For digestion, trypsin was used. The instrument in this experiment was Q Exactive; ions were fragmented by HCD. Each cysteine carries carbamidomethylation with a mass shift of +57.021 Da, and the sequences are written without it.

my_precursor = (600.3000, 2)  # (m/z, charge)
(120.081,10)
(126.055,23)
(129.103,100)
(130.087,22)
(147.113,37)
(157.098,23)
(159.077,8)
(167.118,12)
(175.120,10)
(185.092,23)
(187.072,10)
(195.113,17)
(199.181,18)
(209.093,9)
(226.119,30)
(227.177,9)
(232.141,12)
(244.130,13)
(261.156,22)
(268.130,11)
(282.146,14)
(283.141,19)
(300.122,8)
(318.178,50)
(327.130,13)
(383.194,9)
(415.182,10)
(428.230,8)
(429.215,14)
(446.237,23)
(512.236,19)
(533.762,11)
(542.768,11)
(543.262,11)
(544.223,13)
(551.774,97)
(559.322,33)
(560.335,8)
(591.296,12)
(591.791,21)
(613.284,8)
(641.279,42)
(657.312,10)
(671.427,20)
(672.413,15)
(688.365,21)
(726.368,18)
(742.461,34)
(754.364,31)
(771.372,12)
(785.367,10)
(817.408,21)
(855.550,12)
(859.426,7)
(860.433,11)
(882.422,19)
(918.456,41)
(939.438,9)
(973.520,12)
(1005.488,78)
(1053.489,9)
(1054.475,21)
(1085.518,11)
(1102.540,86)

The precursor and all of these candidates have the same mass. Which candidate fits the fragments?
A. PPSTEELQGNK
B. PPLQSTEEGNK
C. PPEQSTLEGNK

Best fit: A
Matched b and y ion counts: 20 for A, 10 for B and 10 for C.

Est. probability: 99%
Matched peaks: 129.103 y1-H2O+ | 130.087 y1-NH3+ | 147.113 y1+ | 157.098 int. PS-CO | 167.118 a2+ | 185.092 int. PS | 195.113 b2+ | 244.130 y2-NH3+ | 261.156 y2+ | 282.146 b3+ | 318.178 y3+ | 383.194 b4+ | 415.182 int. PSTE | 428.230 y4-H2O+ | 429.215 y4-NH3+ | 446.237 y4+ | 512.236 b5+ | 542.768 y10-H2O++ | 543.262 y10-NH3++ | 544.223 int. PSTEE | 551.774 y10++ | 559.322 y5+ | 591.296 precursor-H2O++ | 591.791 precursor-NH3++ | 613.284 a6+ | 641.279 b6+ | 657.312 int. PSTEEL | 688.365 y6+ | 726.368 a7+ | 754.364 b7+ | 817.408 y7+ | 882.422 b8+ | 918.456 y8+ | 939.438 b9+ | 1005.488 y9+ | 1053.489 b10+ | 1085.518 y10-NH3+ | 1102.540 y10+